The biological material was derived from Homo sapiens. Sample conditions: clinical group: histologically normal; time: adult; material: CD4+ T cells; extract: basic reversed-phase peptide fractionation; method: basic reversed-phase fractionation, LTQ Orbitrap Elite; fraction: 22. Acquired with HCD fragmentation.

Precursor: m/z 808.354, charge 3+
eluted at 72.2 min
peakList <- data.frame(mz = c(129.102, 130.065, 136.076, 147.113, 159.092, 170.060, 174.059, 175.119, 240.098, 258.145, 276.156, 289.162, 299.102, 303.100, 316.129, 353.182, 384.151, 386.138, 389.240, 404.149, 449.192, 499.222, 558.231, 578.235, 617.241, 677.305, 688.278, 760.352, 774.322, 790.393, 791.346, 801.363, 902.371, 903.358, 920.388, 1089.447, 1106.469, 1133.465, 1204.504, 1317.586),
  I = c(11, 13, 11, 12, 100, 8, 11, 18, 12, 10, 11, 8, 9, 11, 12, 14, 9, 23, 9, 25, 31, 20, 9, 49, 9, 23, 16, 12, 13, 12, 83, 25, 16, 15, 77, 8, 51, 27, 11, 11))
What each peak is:
159.092 → W immonium
174.059 → b1+
175.119 → y1+
289.162 → y2+
303.100 → b2+
316.129 → int. WE
386.138 → b3-H2O+
404.149 → b3+
449.192 → y3+
499.222 → b4-H2O+
558.231 → b9-H2O++
578.235 → y4+
677.305 → y5+
760.352 → b6+
774.322 → y6-NH3+
791.346 → y6+
902.371 → y7-H2O+
903.358 → y7-NH3+
920.388 → y7+
1089.447 → y8-NH3+
1106.469 → y8+
1133.465 → b9+
1204.504 → b10+
1317.586 → b11+
Assignment: [+42.0106]-METLKDEEDALWENVEC[+57.0215]NR, near certain
PTMs: acetylation on the N-terminus and carbamidomethylation on C17
Explained intensity: 78%
Cleavages seen: 14 of 18
Species: Homo sapiens